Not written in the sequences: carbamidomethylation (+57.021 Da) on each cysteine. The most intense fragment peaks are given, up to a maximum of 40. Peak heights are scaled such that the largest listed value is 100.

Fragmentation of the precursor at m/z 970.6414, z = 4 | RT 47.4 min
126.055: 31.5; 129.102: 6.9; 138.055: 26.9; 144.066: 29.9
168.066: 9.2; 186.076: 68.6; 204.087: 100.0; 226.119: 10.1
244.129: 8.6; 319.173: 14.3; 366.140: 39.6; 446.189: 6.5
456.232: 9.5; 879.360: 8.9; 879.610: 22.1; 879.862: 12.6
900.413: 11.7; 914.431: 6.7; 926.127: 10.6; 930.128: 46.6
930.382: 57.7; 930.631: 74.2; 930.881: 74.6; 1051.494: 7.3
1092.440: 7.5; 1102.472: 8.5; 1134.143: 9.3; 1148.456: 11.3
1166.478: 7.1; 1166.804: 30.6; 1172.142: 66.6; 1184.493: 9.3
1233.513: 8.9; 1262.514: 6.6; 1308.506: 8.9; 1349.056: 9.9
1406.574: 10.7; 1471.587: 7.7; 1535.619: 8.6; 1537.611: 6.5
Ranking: no confident match
Neutral mass: 3878.536 Da

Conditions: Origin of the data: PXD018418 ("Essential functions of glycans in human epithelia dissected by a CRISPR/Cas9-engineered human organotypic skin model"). The sample was prepared from Homo sapiens. Proteins were subjected to digestion with trypsin. Measured on Orbitrap Fusion Lumos.